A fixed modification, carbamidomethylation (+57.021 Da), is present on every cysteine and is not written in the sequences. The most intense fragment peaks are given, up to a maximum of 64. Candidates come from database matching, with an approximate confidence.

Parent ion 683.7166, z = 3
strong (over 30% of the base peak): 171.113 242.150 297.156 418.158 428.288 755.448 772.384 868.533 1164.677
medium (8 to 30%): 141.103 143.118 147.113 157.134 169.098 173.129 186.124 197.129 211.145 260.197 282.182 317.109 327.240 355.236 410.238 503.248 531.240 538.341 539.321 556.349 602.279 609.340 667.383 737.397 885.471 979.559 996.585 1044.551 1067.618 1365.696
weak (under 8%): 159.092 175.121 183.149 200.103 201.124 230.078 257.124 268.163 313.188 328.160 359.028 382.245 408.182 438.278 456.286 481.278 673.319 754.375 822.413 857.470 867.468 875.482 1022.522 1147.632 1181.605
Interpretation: VAAITSNDIPAQIAQQPAIK
Estimated probability: 0.99
Modifications: none
Chemical formula: C90H153N25O29
Precursor error: +0.7 ppm
Cleavages seen: 14 of 19
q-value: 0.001
Observed mass: 2048.128 Da
Specificity: one end was not made by the enzyme
Stretches of unproven order: V1-A2, S6-D8, A14-Q15, P17-A18
Fragment annotation: 141.103 = int(PA-CO), 143.118 = a2, 147.113 = y1, 169.098 = int(PA), 171.113 = b2, 183.149 = int(IP-CO), 200.103 = int(AQ), 211.145 = int(IP), 230.078 = int(ND), 242.150 = b3, 257.124 = int(QQ), 260.197 = y2, 282.182 = int(IPA), 297.156 = int(PAQ), 313.188 = int(AQI), 317.109 = int(SND), 327.240 = a4, 328.160 = int(AQQ), 355.236 = b4, 410.238 = int(IPAQ), 418.158 = int(TSND), 428.288 = y4, 438.278 = b5-H2O, 456.286 = b5, 481.278 = int(PAQIA), 539.321 = y5-NH3, 556.349 = y5, 609.340 = int(PAQIAQ), 667.383 = y6-NH3, 754.375 = b8-H2O, 755.448 = y7, 772.384 = b8, 857.470 = a9, 867.468 = b9-H2O, 868.533 = y8, 885.471 = b9, 979.559 = y9-NH3, 996.585 = y9, 1067.618 = y10, 1164.677 = y11, 1181.605 = b12

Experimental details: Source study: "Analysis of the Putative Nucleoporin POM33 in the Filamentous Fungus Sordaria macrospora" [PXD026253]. Taxonomy: Sordaria macrospora. The study asks which proteins interact with the putative nucleoporin POM33 in Sordaria macrospora, and whether it anchors the STRIPAK complex. TagRFP-T pulldowns from a POM33-TagRFP-T complemented deletion strain were compared with a free TagRFP-T control strain, with three biological replicates in two independent experiments, followed by label-free quantification. Recorded for this sample: material: mycelium; medium: biomalt maize medium (BMM), liquid; time: 3 days growth; extract: anti-TagRFP-T pulldown, in-gel tryptic digest. Protease for the digest: trypsin. Acquisition was done on Q Exactive HF. These are deconvoluted peaks, so an ion of higher charge, the precursor included, can appear at its 1+ m/z.